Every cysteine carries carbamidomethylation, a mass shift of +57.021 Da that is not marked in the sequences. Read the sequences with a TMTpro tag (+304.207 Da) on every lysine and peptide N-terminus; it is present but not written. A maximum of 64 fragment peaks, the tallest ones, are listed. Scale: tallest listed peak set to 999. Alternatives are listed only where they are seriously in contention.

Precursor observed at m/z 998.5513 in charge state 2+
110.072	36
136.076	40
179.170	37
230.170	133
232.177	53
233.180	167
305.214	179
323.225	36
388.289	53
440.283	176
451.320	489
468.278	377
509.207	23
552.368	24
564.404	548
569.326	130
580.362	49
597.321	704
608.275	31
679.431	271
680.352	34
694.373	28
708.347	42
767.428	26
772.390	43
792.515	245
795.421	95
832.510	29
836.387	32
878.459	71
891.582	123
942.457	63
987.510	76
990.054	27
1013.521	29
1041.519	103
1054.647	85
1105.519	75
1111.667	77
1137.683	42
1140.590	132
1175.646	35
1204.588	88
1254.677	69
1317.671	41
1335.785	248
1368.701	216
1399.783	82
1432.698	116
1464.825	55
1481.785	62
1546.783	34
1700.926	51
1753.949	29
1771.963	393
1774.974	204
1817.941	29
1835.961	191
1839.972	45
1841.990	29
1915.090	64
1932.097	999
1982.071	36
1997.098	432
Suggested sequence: YEPTM[Oxidation]YVLDIK
P(correct): 99%
Modifications: oxidation on M5; Elemental formula: C80[13C]14H148N14[15N]4O26S; Backbone bonds with an ion: 10 of 10; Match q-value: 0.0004; Species: Python bivittatus; Precursor neutral mass: 1995.088 Da; Residues whose order the peaks leave open: none
Ions assigned:
110.072	36 [?]
136.076	40 [imm Y]
179.170	37 [?]
230.170	133 [?]
232.177	53 [?]
233.180	167 [?]
305.214	179 [tag ion]
323.225	36 [?]
388.289	53 [?]
440.283	176 [a1]
451.320	489 [y1]
468.278	377 [b1]
509.207	23 [int. PTM[Oxidation]Y]
552.368	24 [?]
564.404	548 [y2]
569.326	130 [a2]
580.362	49 [?]
597.321	704 [b2]
608.275	31 [int. PTM[Oxidation]YV]
679.431	271 [y3]
680.352	34 [?]
694.373	28 [b3]
708.347	42 [?]
767.428	26 [a4]
772.390	43 [?]
792.515	245 [y4]
795.421	95 [b4]
832.510	29 [?]
836.387	32 [?]
878.459	71 [b5-64]
891.582	123 [y5]
942.457	63 [b5]
987.510	76 [?]
990.054	27 [?]
1013.521	29 [?]
1041.519	103 [b6-64]
1054.647	85 [y6]
1105.519	75 [b6]
1111.667	77 [?]
1137.683	42 [y7-64]
1140.590	132 [b7-64]
1175.646	35 [?]
1204.588	88 [b7]
1254.677	69 [?]
1317.671	41 [b8]
1335.785	248 [y9-64]
1368.701	216 [b9-64]
1399.783	82 [y9]
1432.698	116 [b9]
1464.825	55 [y10-64]
1481.785	62 [b10-64]
1546.783	34 [?]
1700.926	51 [?]
1753.949	29 [?]
1771.963	393 [?]
1774.974	204 [?]
1817.941	29 [?]
1835.961	191 [?]
1839.972	45 [?]
1841.990	29 [?]
1915.090	64 [?]
1932.097	999 [?]
1982.071	36 [?]
1997.098	432 [?]

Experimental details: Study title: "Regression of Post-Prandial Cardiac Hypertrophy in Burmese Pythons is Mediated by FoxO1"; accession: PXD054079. The origin of the sample is Python bivittatus. Experimental condition: material: heart ventricle tissue; mixed: pooled feeding timepoints (TMT multiplex). enzyme=trypsin. Source instrument: Q Exactive HF-X. Fragments with a clear isotope pattern were recalculated as singly charged ions.